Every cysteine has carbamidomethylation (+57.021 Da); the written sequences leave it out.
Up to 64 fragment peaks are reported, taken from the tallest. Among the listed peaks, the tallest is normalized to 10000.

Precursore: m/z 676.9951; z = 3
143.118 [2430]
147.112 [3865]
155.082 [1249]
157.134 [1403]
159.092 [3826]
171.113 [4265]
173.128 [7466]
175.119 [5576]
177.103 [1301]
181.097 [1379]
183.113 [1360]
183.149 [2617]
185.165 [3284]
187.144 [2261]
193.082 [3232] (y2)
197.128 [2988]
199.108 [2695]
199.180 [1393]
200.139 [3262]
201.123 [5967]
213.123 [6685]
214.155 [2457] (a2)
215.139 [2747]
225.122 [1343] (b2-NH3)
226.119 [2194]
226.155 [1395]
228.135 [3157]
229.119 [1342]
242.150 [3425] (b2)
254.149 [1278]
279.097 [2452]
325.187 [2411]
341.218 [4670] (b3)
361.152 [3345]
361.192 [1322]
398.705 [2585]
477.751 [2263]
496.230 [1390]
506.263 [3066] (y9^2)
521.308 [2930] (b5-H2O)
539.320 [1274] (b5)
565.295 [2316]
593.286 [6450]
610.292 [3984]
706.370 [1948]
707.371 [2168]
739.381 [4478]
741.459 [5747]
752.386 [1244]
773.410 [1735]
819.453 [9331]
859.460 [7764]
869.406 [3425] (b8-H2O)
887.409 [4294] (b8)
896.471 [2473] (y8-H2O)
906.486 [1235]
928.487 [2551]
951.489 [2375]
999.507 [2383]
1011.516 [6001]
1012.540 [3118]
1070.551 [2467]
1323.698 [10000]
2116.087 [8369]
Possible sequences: {"QLVPTMCGMPLNMHLISS": "90%"}
PTMs: only the fixed ones
Calculated mass: 2027.9665 Da
Precursor mass error: -1.5 ppm
Share of listed intensity explained: 15%
Taxon: Nematostella vectensis
Measured neutral mass: 2027.963 Da
Cleavage: one end was not made by the enzyme
Order not shown by the fragments: Q1-L2, P4-T5, M6-G8, P10-I16

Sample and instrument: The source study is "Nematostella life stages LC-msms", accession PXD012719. Species of origin: Nematostella vectensis. The proteins had been digested by trypsin. Tandem mass spectra were obtained on Q Exactive. Note that fragments of known charge are reported as if singly charged.